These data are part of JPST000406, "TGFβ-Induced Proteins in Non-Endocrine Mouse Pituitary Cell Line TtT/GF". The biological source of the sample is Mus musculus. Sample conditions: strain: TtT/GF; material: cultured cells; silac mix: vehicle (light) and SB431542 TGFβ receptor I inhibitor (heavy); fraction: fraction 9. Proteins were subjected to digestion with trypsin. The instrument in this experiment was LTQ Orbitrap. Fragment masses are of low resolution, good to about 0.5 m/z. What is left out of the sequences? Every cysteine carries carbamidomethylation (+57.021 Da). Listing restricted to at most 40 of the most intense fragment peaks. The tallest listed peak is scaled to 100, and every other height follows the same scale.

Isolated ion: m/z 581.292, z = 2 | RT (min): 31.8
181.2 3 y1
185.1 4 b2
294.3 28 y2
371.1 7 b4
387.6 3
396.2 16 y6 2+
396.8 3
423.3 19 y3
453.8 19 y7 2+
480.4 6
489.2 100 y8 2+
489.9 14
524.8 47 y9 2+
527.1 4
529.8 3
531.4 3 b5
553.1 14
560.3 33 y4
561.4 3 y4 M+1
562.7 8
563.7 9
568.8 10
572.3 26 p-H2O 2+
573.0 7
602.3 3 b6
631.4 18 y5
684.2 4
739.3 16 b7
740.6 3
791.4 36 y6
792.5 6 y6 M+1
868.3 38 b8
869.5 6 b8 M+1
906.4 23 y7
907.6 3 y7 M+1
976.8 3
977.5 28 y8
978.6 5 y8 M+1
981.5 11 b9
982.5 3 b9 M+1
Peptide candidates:
* LAADCAHELR(+6) (firm, 99%)
Calculated mass: 1160.5704 Da; Backbone bonds with an ion: 9 of 9; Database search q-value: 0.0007; Organism: Mus musculus; Neutral mass: 1160.569 Da